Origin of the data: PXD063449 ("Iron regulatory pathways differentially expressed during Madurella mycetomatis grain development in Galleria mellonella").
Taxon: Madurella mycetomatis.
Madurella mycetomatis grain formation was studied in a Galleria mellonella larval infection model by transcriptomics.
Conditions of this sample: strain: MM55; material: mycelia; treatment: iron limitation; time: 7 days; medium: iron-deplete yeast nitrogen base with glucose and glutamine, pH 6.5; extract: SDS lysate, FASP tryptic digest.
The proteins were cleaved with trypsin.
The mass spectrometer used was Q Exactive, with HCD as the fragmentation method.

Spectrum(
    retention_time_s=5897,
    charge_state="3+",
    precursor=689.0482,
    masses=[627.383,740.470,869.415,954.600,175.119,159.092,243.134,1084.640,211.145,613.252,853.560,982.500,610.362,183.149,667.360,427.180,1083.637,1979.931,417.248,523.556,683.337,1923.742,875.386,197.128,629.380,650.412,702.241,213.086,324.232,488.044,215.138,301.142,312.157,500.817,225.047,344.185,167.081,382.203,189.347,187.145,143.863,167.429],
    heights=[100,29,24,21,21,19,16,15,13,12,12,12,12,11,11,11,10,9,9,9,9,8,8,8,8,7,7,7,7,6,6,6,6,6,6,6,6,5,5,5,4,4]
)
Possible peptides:
* AGKPVDDWIETLLPLLER	0.99
PTMs: none | Elemental formula: C95H153N23O28 | Explained intensity: 66% | Backbone bonds with an ion: 8 of 17 | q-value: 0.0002 | Species: Madurella mycetomatis | Termini: one end was not made by the enzyme | Order taken from the database: A1-D7, T11-L12, P14-L15, L16-E17
Peak labels: [(159.092, "immonium W"), (175.119, "y1"), (183.149, "int. LP-CO"), (187.145, "int. TL-CO"), (197.128, "int. PV"), (211.145, "int. LP"), (215.138, "int. TL"), (243.134, "int. IE"), (312.157, "int. PVD"), (417.248, "y3"), (427.180, "int. PVDD"), (610.362, "y5-NH3"), (627.383, "y5"), (683.337, "b7"), (740.470, "y6"), (869.415, "b8"), (954.600, "y8"), (982.500, "b9"), (1083.637, "y9")]